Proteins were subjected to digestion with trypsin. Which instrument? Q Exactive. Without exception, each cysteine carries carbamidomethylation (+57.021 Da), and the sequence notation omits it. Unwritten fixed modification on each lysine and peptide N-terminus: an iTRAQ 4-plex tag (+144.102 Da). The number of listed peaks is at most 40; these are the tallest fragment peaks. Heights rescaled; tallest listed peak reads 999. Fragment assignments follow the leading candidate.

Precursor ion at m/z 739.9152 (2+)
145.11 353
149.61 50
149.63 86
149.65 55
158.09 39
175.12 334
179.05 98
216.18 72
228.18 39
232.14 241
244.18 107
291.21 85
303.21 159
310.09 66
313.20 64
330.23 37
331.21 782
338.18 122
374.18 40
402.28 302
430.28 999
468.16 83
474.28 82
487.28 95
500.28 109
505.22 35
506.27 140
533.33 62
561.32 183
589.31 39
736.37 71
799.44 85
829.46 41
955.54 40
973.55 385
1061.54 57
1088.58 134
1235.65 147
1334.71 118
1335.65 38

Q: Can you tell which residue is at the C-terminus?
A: Arginine, R.

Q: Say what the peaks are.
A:
* 145.11 = whole tag
* 158.09 = y1-NH3
* 175.12 = y1
* 216.18 = a1
* 244.18 = b1
* 474.28 = int(GSGK)
* 487.28 = y8^2
* 500.28 = y4
* 506.27 = b3
* 955.54 = y8-H2O
* 973.55 = y8
* 1088.58 = y9
* 1235.65 = y10

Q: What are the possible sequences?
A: VFN[Deamidated]GSGKPIDR - 99%

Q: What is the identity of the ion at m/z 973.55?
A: m/z 973.55 is identified as y8, representing the last 8 residues (GSGKPIDR), charge 1+.

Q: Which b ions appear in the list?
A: b1 and b3.

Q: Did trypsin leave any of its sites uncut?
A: None were missed.